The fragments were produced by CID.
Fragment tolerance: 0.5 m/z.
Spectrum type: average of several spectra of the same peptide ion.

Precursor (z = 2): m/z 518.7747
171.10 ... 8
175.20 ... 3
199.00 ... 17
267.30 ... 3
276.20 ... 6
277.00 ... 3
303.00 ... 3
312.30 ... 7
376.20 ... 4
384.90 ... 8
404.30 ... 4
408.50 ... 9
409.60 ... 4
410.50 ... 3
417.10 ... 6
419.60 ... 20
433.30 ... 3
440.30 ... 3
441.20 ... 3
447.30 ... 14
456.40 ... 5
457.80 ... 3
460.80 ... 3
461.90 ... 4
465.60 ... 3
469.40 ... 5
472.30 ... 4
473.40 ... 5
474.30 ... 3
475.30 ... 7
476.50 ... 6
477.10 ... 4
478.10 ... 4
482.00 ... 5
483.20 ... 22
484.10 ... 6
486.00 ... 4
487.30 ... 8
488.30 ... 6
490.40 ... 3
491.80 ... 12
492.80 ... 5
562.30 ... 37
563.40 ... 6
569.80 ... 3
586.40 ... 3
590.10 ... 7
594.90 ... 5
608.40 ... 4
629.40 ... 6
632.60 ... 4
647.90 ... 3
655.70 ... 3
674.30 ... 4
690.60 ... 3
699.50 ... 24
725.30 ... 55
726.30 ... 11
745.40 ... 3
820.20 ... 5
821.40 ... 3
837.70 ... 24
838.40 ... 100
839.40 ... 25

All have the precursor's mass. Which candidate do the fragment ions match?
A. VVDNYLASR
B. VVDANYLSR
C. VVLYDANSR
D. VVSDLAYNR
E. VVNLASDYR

Candidate C. For the b and y ions, the match counts are 5 for A, 6 for B, 12 for C, 6 for D and 6 for E.

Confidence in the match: 99%
Fragment annotation: y1 = 175.20; y3 = 376.20; y4 = 447.30; y5 = 562.30; y6 = 725.30; y7 = 838.40; y7²⁺ = 419.60; b2 = 199.00; b3 = 312.30; b4 = 475.30; a2 = 171.10; y5+i = 563.40; y6+i = 726.30; y7+i = 839.40